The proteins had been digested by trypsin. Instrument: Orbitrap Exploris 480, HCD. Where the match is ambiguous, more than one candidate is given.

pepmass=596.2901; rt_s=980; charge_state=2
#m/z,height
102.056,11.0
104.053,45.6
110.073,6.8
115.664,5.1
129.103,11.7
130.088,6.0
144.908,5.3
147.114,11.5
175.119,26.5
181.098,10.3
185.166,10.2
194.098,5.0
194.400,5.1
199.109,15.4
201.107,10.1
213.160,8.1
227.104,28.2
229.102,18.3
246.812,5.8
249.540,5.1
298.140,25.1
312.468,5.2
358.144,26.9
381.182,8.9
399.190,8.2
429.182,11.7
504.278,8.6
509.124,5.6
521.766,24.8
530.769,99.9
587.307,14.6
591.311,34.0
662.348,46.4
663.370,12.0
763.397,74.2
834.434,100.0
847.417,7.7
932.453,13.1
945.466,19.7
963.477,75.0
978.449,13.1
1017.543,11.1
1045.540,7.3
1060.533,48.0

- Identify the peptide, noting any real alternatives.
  {"MPEATASTIDR": 0.99}

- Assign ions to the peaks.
  102.056  imm E
104.053  imm M
175.119  y1
199.109  PE-CO internal
201.107  a2
227.104  PE internal
229.102  b2
298.140  PEA internal
358.144  b3
399.190  PEAT internal
429.182  b4
504.278  y4
521.766  y10-H2O²⁺
530.769  y10²⁺
591.311  y5
662.348  y6
763.397  y7
834.434  y8
945.466  y9-H2O
963.477  y9
1060.533  y10

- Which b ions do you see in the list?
  b2, b3 and b4.